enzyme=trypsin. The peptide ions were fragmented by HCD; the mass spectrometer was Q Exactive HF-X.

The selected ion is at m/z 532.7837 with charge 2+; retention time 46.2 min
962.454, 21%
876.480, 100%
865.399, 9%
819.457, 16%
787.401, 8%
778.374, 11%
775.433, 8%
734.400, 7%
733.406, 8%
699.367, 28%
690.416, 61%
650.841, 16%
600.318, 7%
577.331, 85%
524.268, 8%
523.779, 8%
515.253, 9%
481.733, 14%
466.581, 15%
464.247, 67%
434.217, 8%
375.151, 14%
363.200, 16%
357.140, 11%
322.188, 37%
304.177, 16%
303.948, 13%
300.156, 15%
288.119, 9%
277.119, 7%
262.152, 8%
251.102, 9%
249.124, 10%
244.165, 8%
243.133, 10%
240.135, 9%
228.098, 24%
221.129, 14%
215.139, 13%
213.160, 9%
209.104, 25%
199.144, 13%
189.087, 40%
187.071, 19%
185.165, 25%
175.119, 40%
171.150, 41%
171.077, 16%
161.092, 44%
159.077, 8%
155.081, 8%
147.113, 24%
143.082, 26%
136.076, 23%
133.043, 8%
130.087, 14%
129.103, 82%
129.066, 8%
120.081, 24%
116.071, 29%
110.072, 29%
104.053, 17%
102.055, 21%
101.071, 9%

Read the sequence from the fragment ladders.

Charge 2+ and m/z 532.7837 put the neutral mass of the precursor at 1063.553 Da.

The y-ion series, read from the C-terminus, with a start of 19.018 (water plus a proton):
y1 175.119: +156.101 = R
y2 262.152: +87.033 = S
y3 363.200: +101.048 = T
y4 464.247: +101.047 = T
y5 577.331: +113.084 = L/I
y6 690.416: +113.085 = L/I
y7 819.457: +129.041 = E
y8 876.480: +57.023 = G
Taking the last y ion from MH+ leaves 188.08 = a mass that would fit G + M, or S + T

The b ladder begins at 1.007 (a proton) and is read from the N-terminus:
b2 189.087: +188.080 = a mass that would fit G + M, or S + T
b? 375.151: +186.064 = a mass that would fit W, or A + D, or E + G

Partial sequence: [gap 188.080]GELLTTSR. L is written for L/I.

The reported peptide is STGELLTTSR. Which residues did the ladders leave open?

188.080: ST, 188.080 by calculation
Whole peptide: calculated 1063.551 Da, measured 1063.553.

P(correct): 99%
Assignments: 175.119 -> y_1, 262.152 -> y_2, 363.200 -> y_3, 464.247 -> y_4, 577.331 -> y_5, 690.416 -> y_6, 819.457 -> y_7, 876.480 -> y_8, 189.087 -> b_2, 375.151 -> b_4, 171.077 -> b_2-H2O, 228.098 -> b_3-H2O, 357.140 -> b_4-H2O, 161.092 -> a_2, 523.779 -> precursor-H2O(2+), 524.268 -> precursor-NH3(2+), 159.077 -> TG internal, 187.071 -> GE internal, 215.139 -> LT internal, 243.133 -> EL internal, 288.119 -> TGE internal, 300.156 -> GEL internal, 102.055 -> imm E